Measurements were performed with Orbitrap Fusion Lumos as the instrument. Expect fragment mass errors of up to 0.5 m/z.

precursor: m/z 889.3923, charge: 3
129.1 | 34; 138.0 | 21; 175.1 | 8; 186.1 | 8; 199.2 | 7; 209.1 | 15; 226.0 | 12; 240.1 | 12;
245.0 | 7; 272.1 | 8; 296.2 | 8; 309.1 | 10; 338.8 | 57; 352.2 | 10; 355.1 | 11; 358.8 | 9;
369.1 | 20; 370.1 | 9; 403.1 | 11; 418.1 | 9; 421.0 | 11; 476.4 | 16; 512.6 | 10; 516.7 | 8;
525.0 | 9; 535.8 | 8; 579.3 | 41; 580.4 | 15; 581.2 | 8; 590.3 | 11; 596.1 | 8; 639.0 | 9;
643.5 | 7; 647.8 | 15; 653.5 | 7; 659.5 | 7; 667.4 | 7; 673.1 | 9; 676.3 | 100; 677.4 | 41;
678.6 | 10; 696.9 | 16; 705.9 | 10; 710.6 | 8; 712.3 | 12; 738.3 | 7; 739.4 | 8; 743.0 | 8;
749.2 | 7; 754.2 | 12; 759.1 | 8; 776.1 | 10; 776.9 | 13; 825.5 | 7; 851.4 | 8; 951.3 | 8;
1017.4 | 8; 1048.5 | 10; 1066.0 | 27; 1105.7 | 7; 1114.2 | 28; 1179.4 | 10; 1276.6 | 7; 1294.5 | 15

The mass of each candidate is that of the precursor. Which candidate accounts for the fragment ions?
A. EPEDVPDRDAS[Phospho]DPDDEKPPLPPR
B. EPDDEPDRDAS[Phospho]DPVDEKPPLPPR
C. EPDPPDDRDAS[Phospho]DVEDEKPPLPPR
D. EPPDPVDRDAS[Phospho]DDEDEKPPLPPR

Option C. Per candidate, the matched b and y ions number 10 for A, 10 for B, 15 for C and 12 for D.

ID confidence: secure
Annotation: 175.1 -> y1 | 199.2 -> a2 | 209.1 -> b2-H2O | 272.1 -> y2 | 338.8 -> y6^2 | 352.2 -> y3-NH3 | 369.1 -> y3 | 421.0 -> b4-H2O | 525.0 -> y9^2 | 579.3 -> y5 | 580.4 -> y5 iso1 | 639.0 -> y11^2 | 676.3 -> y6 | 677.4 -> y6 iso1 | 951.3 -> y16^2 | 1048.5 -> y9 | 1066.0 -> y18^2 | 1105.7 -> y19-H2O^2 | 1114.2 -> y20-H3PO4^2 or y19^2 | 1276.6 -> y11